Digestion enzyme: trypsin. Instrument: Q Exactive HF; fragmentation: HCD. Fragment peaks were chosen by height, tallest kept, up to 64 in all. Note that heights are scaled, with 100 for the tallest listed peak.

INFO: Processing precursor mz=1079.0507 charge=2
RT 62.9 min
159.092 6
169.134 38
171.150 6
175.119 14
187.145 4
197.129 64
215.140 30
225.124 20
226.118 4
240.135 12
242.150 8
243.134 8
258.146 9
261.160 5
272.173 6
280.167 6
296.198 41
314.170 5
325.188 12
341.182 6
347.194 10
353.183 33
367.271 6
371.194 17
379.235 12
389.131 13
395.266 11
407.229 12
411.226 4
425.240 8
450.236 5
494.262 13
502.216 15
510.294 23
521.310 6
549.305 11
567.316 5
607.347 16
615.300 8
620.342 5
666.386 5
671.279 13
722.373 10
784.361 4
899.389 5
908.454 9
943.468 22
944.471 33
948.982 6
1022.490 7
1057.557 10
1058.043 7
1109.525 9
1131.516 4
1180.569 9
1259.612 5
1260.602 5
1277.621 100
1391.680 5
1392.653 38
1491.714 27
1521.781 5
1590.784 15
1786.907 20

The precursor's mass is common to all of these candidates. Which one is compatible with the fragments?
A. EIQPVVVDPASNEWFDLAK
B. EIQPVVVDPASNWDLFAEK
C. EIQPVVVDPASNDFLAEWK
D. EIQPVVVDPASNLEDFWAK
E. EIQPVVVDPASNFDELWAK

EIQPVVVDPASNWDLFAEK, option B.

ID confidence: very high
Peak identities: imm(W) at 159.092 | int(PV-CO) at 169.134 | int(PV) at 197.129 | a2 at 215.140 | b2-H2O at 225.124 | int(QP) at 226.118 | int(IQ) at 242.150 | b2 at 243.134 | y2-H2O at 258.146 | int(LF) at 261.160 | int(PVV) at 296.198 | int(VVD) at 314.170 | int(QPV) at 325.188 | y3 at 347.194 | b3-H2O at 353.183 | b3 at 371.194 | int(PVVV) at 395.266 | int(VVDP) at 411.226 | b4-H2O at 450.236 | y4 at 494.262 | int(PVVVD) at 510.294 | b5-H2O at 549.305 | b5 at 567.316 | y5 at 607.347 | b6 at 666.386 | int(PASNWD) at 671.279 | y6 at 722.373 | y7 at 908.454 | y17-H2O(2+) at 948.982 | y8 at 1022.490 | y9 at 1109.525 | y10 at 1180.569 | y11-H2O at 1259.612 | y11-NH3 at 1260.602 | y11 at 1277.621 | y12 at 1392.653 | y13 at 1491.714 | y14 at 1590.784 | y16 at 1786.907